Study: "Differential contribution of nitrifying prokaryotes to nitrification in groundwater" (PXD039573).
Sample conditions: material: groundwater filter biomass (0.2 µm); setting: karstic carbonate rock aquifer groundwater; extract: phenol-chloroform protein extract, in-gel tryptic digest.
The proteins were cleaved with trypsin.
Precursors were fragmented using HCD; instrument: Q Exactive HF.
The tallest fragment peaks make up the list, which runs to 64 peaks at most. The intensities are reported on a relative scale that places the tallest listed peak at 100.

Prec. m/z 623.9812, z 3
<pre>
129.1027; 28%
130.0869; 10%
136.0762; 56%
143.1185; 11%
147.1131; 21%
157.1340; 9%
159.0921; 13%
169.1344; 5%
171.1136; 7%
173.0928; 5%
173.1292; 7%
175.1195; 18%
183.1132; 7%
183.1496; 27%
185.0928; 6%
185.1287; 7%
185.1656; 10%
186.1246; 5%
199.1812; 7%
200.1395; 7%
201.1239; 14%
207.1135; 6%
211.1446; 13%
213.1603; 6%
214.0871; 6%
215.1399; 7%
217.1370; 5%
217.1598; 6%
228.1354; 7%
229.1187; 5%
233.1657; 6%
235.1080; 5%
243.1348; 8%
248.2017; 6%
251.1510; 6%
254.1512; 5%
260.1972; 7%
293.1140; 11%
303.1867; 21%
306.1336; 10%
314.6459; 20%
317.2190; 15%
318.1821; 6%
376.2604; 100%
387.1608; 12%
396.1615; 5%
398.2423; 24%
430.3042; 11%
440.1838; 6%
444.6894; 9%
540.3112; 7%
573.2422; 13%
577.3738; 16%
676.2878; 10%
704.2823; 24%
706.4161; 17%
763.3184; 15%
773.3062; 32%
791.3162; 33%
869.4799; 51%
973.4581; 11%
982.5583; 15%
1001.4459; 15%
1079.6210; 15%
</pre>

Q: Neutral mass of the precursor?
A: 1868.922 Da, which is the difference m/z − 1.00728 multiplied by 3.

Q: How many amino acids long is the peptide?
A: It has 15 residues.

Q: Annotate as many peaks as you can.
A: 147.1131 y1 +K, 260.1972 y2 +L, 317.2190 y3 +G, 430.3042 y4 +L, 577.3738 y5 +F, 706.4161 y6 +E, 869.4799 y7 +Y, 982.5583 y8 +L, 1079.6210 y9 +P, 540.3112 y9^2, 387.1608 b3 +DRD, 573.2422 b4 +W, 704.2823 b5 +M, 791.3162 b6 +S, 396.1615 b6^2, 444.6894 b7^2 +P, 1001.4459 b8 +L, 129.1027 y1-18, 130.0869 y1-17, 773.3062 b6-18, 676.2878 a5, 763.3184 a6, 973.4581 a8, 143.1185 LG-28 internal, 171.1136 LG internal, 183.1496 PL-28 internal, 185.0928 SP internal, 211.1446 PL internal, 293.1140 YE internal, 318.1821 FLG internal, 440.1838 YEF internal, 136.0762 imm(Y), 159.0921 imm(W)

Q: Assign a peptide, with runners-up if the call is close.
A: DRDWMSPLYEFLGLK
Estimated confidence: 0.99
Other contenders: none found

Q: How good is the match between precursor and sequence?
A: The m/z should be 623.9783 in theory, so the error is +4.6 ppm.

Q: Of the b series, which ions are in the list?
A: b3, b4, b5, b6, b7 and b8.

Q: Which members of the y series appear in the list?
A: y1, y2, y3, y4, y5, y6, y7, y8 and y9.

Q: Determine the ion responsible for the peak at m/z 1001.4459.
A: The m/z 1001.4459 peak is b8, meaning the first 8 residues (DRDWMSPL), charge 1+.